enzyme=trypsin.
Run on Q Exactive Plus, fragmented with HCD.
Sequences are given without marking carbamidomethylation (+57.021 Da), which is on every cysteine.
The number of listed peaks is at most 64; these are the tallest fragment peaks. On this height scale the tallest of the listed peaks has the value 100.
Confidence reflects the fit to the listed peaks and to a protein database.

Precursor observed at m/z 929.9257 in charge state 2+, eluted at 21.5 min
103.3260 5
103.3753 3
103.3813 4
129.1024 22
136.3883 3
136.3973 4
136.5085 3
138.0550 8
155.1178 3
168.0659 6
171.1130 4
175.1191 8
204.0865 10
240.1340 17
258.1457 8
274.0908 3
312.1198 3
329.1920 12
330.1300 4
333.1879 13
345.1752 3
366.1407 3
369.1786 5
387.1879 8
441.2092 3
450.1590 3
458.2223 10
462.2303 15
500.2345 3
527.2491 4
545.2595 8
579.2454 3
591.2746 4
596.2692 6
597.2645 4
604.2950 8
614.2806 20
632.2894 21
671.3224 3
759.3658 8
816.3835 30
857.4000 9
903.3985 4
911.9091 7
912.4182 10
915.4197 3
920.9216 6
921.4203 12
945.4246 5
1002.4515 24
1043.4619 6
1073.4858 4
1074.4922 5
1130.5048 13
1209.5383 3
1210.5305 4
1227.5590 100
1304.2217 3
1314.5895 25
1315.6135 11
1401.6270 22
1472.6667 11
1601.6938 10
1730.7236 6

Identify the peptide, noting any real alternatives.
KEEASSPGAGEGPAEEGTR
Certainty: 99%

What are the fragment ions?
175.1191 (y1); 333.1879 (y3); 462.2303 (y4); 591.2746 (y5); 759.3658 (y7); 816.3835 (y8); 945.4246 (y9); 1002.4515 (y10); 1073.4858 (y11); 1130.5048 (y12); 1227.5590 (y13); 614.2806 (y13 2+); 1314.5895 (y14); 1401.6270 (y15); 1472.6667 (y16); 1601.6938 (y17); 1730.7236 (y18); 258.1457 (b2); 387.1879 (b3); 458.2223 (b4); 545.2595 (b5); 632.2894 (b6); 857.4000 (b9); 1043.4619 (b11); 1209.5383 (y13-H2O); 1210.5305 (y13-NH3); 240.1340 (b2-H2O); 369.1786 (b3-H2O); 527.2491 (b5-H2O); 604.2950 (a6); 920.9216 (prec-H2O 2+); 921.4203 (prec-NH3 2+); 312.1198 (int(EEA-H2O)); 330.1300 (int(EEA))

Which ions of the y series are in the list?
y1, y3, y4, y5, y7, y8, y9, y10, y11, y12, y13, y14, y15, y16, y17 and y18.